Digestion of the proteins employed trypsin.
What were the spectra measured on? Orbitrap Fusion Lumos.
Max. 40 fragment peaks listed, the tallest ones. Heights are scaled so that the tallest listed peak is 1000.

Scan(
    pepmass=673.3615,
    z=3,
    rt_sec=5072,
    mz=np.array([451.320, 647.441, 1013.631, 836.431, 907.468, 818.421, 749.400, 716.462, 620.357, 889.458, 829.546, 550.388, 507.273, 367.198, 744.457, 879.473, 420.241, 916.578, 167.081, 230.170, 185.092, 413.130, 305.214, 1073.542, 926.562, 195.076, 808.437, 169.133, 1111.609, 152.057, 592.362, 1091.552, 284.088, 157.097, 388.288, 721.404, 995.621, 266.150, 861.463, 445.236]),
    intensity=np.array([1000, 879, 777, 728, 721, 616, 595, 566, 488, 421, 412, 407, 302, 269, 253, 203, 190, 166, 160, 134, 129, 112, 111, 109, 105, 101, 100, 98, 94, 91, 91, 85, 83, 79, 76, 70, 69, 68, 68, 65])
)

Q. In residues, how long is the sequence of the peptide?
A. Residue count: 13.

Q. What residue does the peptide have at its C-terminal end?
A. Lysine [K].

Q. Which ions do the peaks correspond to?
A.
- 451.320: y1 +K[TMTpro]
- 550.388: y2 +V
- 647.441: y3 +P
- 1111.609: y7
- 420.241: b1 +[TMTpro]-D
- 507.273: b2 +S
- 620.357: b3 +L
- 749.400: b4 +E
- 836.431: b5 +S
- 907.468: b6 +A
- 1091.552: b8 +PS
- 716.462: y4-H3PO4
- 829.546: y5-H3PO4
- 916.578: y6-H3PO4
- 1013.631: y7-H3PO4
- 818.421: b5-H2O
- 889.458: b6-H2O
- 1073.542: b8-H2O
- 592.362: a3
- 721.404: a4
- 808.437: a5
- 879.473: a6
- 157.097: internal PS-CO
- 167.081: internal PS-H2O
- 185.092: internal PS
- 305.214: intact tag

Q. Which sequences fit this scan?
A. [TMTpro]-DSLESAPSLS[Phospho]PVK[TMTpro]
ID confidence: near certain, 99%
Other possibilities: n/a

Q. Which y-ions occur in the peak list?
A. y1, y2, y3 and y7.